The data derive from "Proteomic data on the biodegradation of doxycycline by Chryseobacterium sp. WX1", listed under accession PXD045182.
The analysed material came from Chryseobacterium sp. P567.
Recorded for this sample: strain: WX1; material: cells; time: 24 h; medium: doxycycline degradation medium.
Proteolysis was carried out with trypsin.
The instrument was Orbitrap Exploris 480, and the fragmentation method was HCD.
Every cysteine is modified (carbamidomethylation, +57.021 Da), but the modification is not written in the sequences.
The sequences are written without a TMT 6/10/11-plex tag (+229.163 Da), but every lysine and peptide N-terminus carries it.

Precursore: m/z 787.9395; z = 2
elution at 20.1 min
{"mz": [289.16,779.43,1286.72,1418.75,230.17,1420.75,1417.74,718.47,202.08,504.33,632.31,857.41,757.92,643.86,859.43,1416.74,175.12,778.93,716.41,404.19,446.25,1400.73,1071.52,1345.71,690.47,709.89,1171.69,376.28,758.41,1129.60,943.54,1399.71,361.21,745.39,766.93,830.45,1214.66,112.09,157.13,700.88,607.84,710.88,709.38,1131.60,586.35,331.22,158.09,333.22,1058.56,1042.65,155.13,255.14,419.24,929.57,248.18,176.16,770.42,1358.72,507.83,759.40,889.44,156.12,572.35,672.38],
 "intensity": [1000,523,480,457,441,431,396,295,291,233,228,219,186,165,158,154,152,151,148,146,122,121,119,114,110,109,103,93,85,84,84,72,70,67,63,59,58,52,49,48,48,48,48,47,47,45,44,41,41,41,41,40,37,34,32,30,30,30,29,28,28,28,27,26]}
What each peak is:
- 112.09: imm. R-NH3
- 158.09: y1-NH3
- 175.12: y1
- 230.17: cleaved tag
- 289.16: y3
- 333.22: a1
- 361.21: b1
- 404.19: y4
- 586.35: b6^2
- 607.84: y9^2
- 643.86: b7^2
- 672.38: b8^2
- 690.47: a2
- 700.88: b9^2
- 718.47: b2
- 778.93: prec-H2O^2
- 779.43: prec-NH3^2
- 857.41: y8
- 929.57: b4
- 1042.65: b5
- 1171.69: b6
- 1214.66: y9
- 1286.72: b7
Top candidate: MKPNLEDGGR (confident, 99%)
Theoretical neutral mass: 1573.8652 Da | Share of listed intensity explained: 49% | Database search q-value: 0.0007